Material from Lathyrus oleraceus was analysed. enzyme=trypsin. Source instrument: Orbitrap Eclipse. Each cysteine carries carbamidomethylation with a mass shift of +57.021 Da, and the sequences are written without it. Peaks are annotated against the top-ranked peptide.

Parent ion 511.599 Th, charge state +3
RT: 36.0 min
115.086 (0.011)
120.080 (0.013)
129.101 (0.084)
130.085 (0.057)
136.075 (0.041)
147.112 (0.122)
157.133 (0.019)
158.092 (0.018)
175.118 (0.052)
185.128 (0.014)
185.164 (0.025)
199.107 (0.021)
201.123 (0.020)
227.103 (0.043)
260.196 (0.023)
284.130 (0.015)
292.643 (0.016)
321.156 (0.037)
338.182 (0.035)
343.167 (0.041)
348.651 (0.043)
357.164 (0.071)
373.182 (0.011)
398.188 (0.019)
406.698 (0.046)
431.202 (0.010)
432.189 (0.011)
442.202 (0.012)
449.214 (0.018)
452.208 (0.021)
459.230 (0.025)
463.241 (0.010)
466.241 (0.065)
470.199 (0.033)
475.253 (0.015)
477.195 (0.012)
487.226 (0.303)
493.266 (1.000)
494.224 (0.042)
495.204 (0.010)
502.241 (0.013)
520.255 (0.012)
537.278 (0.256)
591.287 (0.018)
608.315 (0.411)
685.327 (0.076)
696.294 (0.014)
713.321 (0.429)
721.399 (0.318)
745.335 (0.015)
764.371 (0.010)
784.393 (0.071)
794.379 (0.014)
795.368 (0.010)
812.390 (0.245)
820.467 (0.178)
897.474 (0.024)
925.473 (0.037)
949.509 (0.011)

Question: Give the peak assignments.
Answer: 175.118: y1 +R, 338.182: y2 +Y, 466.241: y3 +Q, 537.278: y4 +A, 608.315: y5 +A, 721.399: y6 +L, 820.467: y7 +V, 949.509: y8 +E, 475.253: y8²⁺, 373.182: b3 +SRE, 487.226: b4 +N, 292.643: b5²⁺ +P, 713.321: b6 +E, 357.164: b6²⁺, 812.390: b7 +V, 406.698: b7²⁺, 925.473: b8 +L, 463.241: b8²⁺, 158.092: y1-NH3, 321.156: y2-NH3, 449.214: y3-NH3, 520.255: y4-NH3, 591.287: y5-NH3, 470.199: b4-NH3, 284.130: b5-NH3²⁺, 696.294: b6-NH3, 348.651: b6-NH3²⁺, 794.379: b7-H2O, 795.368: b7-NH3, 398.188: b7-NH3²⁺, 459.230: a4, 685.327: a6, 784.393: a7, 897.474: a8, 157.133: int LA-CO, 185.128: int LA, 199.107: int PE-CO, 227.103: int PE, 136.075: imm. Y

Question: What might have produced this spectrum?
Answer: SRENPEVLAAQYR
Reliability: 0.99

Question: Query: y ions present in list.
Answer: y1, y2, y3, y4, y5, y6, y7 and y8.